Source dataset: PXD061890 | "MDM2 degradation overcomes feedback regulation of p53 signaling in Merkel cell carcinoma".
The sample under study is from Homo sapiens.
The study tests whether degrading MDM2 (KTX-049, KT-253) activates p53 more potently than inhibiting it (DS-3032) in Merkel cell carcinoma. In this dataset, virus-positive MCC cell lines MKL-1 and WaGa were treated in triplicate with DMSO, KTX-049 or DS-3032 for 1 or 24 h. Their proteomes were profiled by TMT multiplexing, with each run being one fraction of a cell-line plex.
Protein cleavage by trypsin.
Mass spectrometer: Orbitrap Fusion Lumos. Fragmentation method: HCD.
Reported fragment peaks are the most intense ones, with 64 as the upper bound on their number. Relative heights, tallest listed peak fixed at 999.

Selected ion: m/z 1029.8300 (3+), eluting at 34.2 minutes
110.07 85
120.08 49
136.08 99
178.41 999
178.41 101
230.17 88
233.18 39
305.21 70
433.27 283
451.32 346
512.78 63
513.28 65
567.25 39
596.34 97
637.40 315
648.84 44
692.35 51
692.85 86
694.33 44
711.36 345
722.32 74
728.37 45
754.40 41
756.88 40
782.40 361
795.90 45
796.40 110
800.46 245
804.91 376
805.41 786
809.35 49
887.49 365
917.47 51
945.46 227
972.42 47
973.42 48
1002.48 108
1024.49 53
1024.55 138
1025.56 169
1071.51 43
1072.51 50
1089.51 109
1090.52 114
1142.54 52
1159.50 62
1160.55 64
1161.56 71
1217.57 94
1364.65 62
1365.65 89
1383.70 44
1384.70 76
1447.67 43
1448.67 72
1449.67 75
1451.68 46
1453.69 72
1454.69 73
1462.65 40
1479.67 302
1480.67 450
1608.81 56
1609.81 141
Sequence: [+304.2071]-QYDAYGSAGFDPGASGSQHSYWK[+304.2071] - 99%
PTMs: a TMTpro tag on the N-terminus and a TMTpro tag on K23 | Molecular formula: C127[13C]14H197N31[15N]4O43 | Calculated mass: 3086.4656 Da | Error: +0.8 ppm | Matched intensity: 65% | Protein: DnaJ homolog subfamily A member 3, mitochondrial (DNAJA3, Q96EY1) | Position in protein: 153-175 | Protein's organism: Homo sapiens | Stretches of unproven order: P12-A14, G16-Q18
Fragment annotation:
451.32,y1
637.40,y2
800.46,y3
887.49,y4
1024.55,y5
512.78,y5++
648.84,y8++
1383.70,y9
692.35,y9++
1608.81,y12
804.91,y12++
433.27,b1
596.34,b2
711.36,b3
782.40,b4
945.46,b5
1002.48,b6
1089.51,b7
1160.55,b8
1217.57,b9
1364.65,b10
1479.67,b11
795.90,y12-H2O++
796.40,y12-NH3++
1071.51,b7-H2O
1142.54,b8-H2O
1462.65,b11-NH3
754.40,a4
917.47,a5
1451.68,a11
110.07,immonium H
120.08,immonium F
136.08,immonium Y
305.21,cleaved tag
513.28,y5++ iso1
1025.56,y5 iso1
1072.51,b7-H2O iso1
1090.52,b7 iso1
1161.56,b8 iso1
1365.65,b10 iso1
1480.67,b11 iso1